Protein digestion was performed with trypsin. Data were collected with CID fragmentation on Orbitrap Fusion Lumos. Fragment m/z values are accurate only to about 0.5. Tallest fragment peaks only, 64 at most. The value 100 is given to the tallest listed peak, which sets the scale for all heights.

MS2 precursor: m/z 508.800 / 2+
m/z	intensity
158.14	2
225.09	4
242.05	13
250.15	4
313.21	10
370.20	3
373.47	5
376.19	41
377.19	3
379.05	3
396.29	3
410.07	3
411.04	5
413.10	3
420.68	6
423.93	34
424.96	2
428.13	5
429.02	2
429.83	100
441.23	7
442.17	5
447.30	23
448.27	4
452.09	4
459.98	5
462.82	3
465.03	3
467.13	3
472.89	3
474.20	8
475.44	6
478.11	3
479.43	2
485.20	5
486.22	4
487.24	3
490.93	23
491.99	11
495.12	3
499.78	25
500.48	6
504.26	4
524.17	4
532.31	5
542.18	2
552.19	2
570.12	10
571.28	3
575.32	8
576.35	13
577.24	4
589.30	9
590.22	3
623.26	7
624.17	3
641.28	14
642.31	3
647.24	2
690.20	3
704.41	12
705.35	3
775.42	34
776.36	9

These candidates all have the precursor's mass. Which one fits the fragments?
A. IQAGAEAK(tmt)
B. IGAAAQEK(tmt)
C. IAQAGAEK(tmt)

The answer is IQAGAEAK(tmt), option A.

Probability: 0.99
Fragment matches: {"b2-NH3": 225.09, "b2": 242.05, "b3": 313.21, "b4": 370.20, "y1": 376.19, "y1 13C": 377.19, "b5": 441.23, "y2": 447.30, "y2 13C": 448.27, "precursor-H2O 2+": 499.78, "b6-H2O": 552.19, "b6": 570.12, "b6 13C": 571.28, "y3": 576.35, "y3 13C": 577.24, "b7-H2O": 623.26, "b7-H2O 13C": 624.17, "b7": 641.28, "b7 13C": 642.31, "y5": 704.41, "y5 13C": 705.35, "y6": 775.42, "y6 13C": 776.36}